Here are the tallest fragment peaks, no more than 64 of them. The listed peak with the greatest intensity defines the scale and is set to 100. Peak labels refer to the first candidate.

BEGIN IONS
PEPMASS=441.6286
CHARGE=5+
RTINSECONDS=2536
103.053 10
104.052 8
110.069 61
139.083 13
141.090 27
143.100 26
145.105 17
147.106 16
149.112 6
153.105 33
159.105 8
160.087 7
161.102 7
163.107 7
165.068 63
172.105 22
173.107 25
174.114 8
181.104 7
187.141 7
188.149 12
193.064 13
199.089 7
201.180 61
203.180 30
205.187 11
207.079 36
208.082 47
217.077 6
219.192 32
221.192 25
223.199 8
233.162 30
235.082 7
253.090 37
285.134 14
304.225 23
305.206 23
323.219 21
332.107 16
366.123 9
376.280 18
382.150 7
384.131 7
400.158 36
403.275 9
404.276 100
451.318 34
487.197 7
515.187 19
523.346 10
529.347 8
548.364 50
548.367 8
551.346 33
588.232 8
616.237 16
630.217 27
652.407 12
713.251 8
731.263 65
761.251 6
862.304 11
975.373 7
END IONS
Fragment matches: 451.318 = y1 +K(+304.21) | 548.367 = y2 +P | 404.276 = b1 +(+304.21)-V | 551.346 = b2 +F | 376.280 = a1 | 523.346 = a2 | 332.107 = TDD internal | 384.131 = HDM internal | 400.158 = DFH internal | 515.187 = DDFH internal | 104.052 = immonium M | 110.069 = immonium H
Candidates:
* (+304.21)-VFITDDFHDMMPK(+304.21) | very likely
Molecular formula: C86[13C]14H154N22[15N]2O27S2; Calculated mass: 2203.1267 Da; Precursor mass error: -9.1 ppm; Matched intensity: 26%; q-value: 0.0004; Source protein: Endoplasmin (Hsp90b1, P08113); Organism: Mus musculus; Observed mass: 2203.107 Da

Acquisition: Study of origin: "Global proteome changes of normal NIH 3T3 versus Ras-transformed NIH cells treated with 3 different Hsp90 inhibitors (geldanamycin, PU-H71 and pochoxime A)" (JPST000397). The sample under study is from Mus musculus. Sample conditions: material: cultured fibroblast cells; time: 24 h treatment; medium: DMEM with 10% fetal bovine serum; mixed in run: normal NIH-3T3 and Ras-transformed NIH-3T3 cells treated with vehicle (DMSO), geldanamycin, PU-H71 or pochoxime A. The protease here was trypsin. Measured on TripleTOF 5600.